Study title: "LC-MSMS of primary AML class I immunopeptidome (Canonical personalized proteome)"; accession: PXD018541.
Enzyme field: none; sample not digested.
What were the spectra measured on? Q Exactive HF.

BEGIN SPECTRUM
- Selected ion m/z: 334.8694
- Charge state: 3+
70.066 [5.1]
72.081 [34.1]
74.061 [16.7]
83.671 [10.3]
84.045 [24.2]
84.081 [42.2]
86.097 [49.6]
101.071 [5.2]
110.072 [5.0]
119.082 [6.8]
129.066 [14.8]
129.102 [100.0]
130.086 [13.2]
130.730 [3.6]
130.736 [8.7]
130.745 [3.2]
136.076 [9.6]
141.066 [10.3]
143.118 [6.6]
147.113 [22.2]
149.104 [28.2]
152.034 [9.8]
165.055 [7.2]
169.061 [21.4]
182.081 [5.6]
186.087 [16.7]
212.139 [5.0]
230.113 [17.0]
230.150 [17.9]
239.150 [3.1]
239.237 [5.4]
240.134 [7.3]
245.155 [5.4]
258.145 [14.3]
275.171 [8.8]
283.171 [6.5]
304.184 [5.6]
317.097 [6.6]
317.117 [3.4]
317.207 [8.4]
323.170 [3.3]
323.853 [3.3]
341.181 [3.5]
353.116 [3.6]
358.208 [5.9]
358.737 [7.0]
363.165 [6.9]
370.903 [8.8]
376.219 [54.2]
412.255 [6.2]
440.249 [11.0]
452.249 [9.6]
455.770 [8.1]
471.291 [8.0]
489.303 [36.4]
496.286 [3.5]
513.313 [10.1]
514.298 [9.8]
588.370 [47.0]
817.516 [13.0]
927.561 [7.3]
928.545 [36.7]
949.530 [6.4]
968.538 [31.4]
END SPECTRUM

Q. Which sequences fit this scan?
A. GQTKVLTQK, 0.99

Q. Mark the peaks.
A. 72.081 imm. V, 74.061 y_1^2, 84.045 imm. Q-NH3, 84.081 imm. K-NH3, 86.097 imm. L/I, 101.071 imm. Q, 129.102 y_1-H2O, 130.086 y_1-NH3, 147.113 y_1, 169.061 b_2-NH3, 186.087 b_2, 212.139 int(TK-H2O), 230.113 int(QT), 230.150 int(TK), 245.155 y_4^2, 258.145 y_2-NH3, 275.171 y_2, 358.208 y_3-H2O, 358.737 y_6^2, 376.219 y_3, 471.291 y_4-H2O, 489.303 y_4, 496.286 b_5-H2O, 514.298 b_5, 588.370 y_5, 817.516 y_7, 927.561 y_8-H2O, 928.545 y_8-NH3

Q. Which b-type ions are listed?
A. b2 and b5.

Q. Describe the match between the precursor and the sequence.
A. Calc. m/z 334.8696, error -0.6 ppm.

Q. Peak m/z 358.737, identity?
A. The signal at m/z 358.737 corresponds to y_6^2, namely the last 6 residues (KVLTQK), charge 2+.

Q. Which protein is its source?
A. Thioredoxin-interacting protein (TXNIP, Q9H3M7), residues 225 to 233.